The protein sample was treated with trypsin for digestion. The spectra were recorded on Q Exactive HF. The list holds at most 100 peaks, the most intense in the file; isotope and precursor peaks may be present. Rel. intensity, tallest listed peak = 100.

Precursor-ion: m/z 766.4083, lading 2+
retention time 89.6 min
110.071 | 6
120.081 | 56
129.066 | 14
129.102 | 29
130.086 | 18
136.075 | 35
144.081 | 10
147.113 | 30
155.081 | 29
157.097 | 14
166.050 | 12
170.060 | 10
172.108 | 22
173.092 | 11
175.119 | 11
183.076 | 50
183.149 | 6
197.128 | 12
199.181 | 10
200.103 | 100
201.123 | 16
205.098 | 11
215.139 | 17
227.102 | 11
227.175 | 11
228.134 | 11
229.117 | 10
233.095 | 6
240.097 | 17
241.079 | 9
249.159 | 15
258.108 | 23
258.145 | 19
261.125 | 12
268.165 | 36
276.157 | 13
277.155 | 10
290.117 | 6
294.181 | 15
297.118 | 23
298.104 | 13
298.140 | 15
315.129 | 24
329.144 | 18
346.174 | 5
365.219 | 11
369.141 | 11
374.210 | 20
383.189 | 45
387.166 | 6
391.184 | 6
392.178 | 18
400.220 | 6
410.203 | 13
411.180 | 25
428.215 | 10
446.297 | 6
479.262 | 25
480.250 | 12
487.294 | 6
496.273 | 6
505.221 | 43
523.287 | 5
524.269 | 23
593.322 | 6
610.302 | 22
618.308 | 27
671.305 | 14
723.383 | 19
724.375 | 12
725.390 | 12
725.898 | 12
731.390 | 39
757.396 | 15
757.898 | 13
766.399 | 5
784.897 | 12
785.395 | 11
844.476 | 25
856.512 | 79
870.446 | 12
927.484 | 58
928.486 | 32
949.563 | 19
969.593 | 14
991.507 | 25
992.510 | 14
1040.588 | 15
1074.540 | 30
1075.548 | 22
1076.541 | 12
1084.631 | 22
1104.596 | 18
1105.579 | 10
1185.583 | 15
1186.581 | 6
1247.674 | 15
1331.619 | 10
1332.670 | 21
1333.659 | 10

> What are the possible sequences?
- QADIIM(ox)ILINDEK, probability 0.99

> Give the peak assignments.
ion	m/z
y1-H2O	129.102
y1-NH3	130.086
y1	147.113
a2	172.108
b2-NH3	183.076
b2	200.103
y2-H2O	258.145
y2	276.157
b3-H2O	297.118
b3-NH3	298.104
b3	315.129
internal-IIM(ox)	374.210
y3	391.184
a4	400.220
b4-H2O	410.203
b4-NH3	411.180
b4	428.215
internal-IIM(ox)I	487.294
y4	505.221
b5-H2O	523.287
b5-NH3	524.269
y5	618.308
b6-NH3	671.305
y6	731.390
precursor-H2O²⁺	757.396
precursor-H2O²⁺+i	757.898
precursor²⁺	766.399
y7	844.476
y8	991.507
y8+i	992.510
y9	1104.596
Probable co-eluting peptide: AQEQFGFLMNAFK (2+), giving y2 294.181, b3 329.144, y3 365.219, y4 479.262, y5 610.302, y6 723.383, y9 1074.540